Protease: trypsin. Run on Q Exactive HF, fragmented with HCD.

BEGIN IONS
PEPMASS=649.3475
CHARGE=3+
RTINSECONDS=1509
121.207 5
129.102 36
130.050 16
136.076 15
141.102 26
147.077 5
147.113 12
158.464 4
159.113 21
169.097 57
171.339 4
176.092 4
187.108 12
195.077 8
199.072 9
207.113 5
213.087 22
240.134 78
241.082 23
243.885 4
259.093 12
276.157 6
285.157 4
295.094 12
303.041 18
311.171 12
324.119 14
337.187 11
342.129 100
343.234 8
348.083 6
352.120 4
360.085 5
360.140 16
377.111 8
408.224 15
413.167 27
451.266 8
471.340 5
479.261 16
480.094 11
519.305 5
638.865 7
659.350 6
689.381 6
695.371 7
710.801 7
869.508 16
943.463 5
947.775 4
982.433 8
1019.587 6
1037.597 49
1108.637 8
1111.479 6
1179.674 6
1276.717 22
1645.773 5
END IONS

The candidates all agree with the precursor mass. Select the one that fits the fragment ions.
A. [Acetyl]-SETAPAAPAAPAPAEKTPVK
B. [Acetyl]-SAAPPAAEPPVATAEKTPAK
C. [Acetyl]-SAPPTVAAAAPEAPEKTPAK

A
The b and y ions that match come to 12 for A, 2 for B and 2 for C.

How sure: 0.99
Ion assignments: y(1)-18 129.102, b(1) 130.050, y(1) 147.113, int. APA 240.134, b(2)-18 241.082, b(2) 259.093, int. APAA 311.171, int. PAAP 337.187, b(3)-18 342.129, y(3) 343.234, b(3) 360.140, int. PAAPA 408.224, b(4)-18 413.167, int. PAAPAA 479.261, y(10)^2 519.305, y(13)^2 638.865, y(8) 869.508, y(10)-18 1019.587, y(10) 1037.597, y(11) 1108.637, y(12) 1179.674, y(13) 1276.717